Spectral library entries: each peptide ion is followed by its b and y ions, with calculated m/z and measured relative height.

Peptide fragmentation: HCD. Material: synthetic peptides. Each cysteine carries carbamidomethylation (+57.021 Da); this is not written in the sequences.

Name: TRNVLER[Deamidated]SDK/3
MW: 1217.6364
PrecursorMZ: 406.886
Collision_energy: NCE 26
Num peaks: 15
147.113 8 y1
236.137 6 b4++
258.156 3 b2
262.140 6 y2
292.679 1 b5++
349.172 27 y3
372.199 27 b3
424.230 2 y7++
471.267 100 b4
506.257 8 y4
536.773 12 b9++
584.352 16 b5
635.299 27 y5
713.394 6 b6
748.384 5 y6

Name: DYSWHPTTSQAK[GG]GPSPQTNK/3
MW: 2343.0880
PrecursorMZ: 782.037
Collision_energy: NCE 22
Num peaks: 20
261.156 3 y2
362.203 5 y3
366.130 4 b3
386.203 5 y7++
535.783 13 y9++
571.302 14 y10++
587.315 10 y5
689.268 14 b5
758.844 45 b12++
771.400 33 y7
787.355 32 b13++
828.421 100 y8
879.398 17 b15++
896.950 20 y16++
991.953 6 b17++
1033.506 14 y18++
1042.477 5 b18++
1070.559 7 y9
1203.506 8 b10
1274.544 13 b11

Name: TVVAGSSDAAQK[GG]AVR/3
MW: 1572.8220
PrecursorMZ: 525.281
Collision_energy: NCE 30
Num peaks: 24
175.119 28 y1
201.123 100 b2
274.187 14 y2
294.185 1 y4++
300.192 20 b3
345.224 25 y3
358.214 3 y5++
371.229 4 b4
393.733 3 y6++
429.251 4 y7++
486.765 4 y8++
530.281 10 y9++
573.797 19 y10++
587.362 26 y4
602.314 69 b7
637.826 81 y12++
687.360 82 y13++
715.421 38 y5
786.458 43 y6
857.495 27 y7
972.522 22 y8
1059.554 17 y9
1146.586 4 y10
1203.608 12 y11

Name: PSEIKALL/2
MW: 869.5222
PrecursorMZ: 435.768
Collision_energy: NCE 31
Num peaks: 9
132.102 100 y1
185.092 27 b2
313.679 40 b6++
314.135 58 b3
370.221 17 b7++
427.219 54 b4
444.318 34 y4
555.314 31 b5
626.351 41 b6